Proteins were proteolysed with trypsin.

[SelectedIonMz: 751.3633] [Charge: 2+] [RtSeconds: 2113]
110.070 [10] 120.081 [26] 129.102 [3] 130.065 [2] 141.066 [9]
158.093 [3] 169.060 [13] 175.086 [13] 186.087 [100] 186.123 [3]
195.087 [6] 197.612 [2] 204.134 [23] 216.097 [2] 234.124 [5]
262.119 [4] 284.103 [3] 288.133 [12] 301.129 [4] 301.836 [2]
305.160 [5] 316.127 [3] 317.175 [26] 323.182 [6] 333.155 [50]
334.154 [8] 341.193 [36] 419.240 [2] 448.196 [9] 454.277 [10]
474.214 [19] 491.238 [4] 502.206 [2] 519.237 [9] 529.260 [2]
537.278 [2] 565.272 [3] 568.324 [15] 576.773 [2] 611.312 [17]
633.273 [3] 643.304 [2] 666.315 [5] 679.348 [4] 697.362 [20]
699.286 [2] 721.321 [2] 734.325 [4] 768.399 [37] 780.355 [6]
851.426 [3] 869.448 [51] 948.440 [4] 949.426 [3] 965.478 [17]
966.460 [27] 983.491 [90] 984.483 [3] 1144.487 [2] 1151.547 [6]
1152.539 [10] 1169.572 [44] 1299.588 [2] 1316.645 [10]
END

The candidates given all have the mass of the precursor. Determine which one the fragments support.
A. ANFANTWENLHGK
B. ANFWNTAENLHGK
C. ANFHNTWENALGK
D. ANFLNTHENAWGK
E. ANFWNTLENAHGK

B; ANFWNTAENLHGK.

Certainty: secure, 99%
Fragment annotation: b2 (186.087); y9 (983.491); y8 (869.448); b3 (333.155); y10 (1169.572); y7 (768.399); y3 (341.193); y9-NH3 (966.460); F immonium (120.081); y2 (204.134); y6 (697.362); y9-H2O (965.478); y5 (568.324); b2-NH3 (169.060); y11 (1316.645); y10-NH3 (1152.539); y4 (454.277); H immonium (110.070); b4 (519.237); internal NFW (448.196); internal FW (334.154); y3-H2O (323.182); internal HG (195.087); a3 (305.160); internal NF-CO (234.124); b6 (734.325); internal NF (262.119); a4 (491.238); internal WN (301.129); y6-H2O (679.348); b5 (633.273); y1-H2O (129.102); a2 (158.093); y2-H2O (186.123); b3-NH3 (316.127); internal NT (216.097); y10-NH3²⁺ (576.773); b4-NH3 (502.206)